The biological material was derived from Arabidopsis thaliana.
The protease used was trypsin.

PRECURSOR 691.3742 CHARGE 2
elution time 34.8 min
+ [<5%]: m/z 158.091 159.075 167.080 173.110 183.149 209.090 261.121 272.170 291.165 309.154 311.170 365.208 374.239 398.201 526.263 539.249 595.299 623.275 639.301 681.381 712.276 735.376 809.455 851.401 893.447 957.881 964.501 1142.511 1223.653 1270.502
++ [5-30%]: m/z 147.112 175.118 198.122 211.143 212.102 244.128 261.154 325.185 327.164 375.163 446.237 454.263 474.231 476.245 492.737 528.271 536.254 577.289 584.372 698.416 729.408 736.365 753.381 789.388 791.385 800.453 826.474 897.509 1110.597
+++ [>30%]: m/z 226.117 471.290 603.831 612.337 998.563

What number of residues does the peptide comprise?
Length: 13 residues.

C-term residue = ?
Lysine, symbol K.

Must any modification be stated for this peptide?
No modifications to list.

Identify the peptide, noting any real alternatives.
- ASPQTAQNLPLNK (confidence 0.99)

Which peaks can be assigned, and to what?
612.337 y11^2+, 471.290 y4, 998.563 y9, 226.117 int(PQ), 261.154 y2, 897.509 y8, 327.164 int(PQT), 698.416 y6, 826.474 y7, 325.185 int(NLP), 147.112 y1, 584.372 y5, 454.263 y4-NH3, 244.128 y2-NH3, 198.122 int(PQ-CO), 211.143 int(LP), 183.149 int(LP-CO), 809.455 y7-NH3, 398.201 int(PQTA), 893.447 b9-H2O, 374.239 y3, 309.154 int(PQT-H2O), 539.249 b6-NH3, 159.075 b2

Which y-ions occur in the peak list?
y1, y2, y3, y4, y5, y6, y7, y8, y9 and y11.

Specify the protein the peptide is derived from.
GATA transcription factor 28 (GATA28, Q8H1G0), residues 266 to 278.

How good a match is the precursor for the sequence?
theoretical_mz=691.3753; error=-1.6 ppm.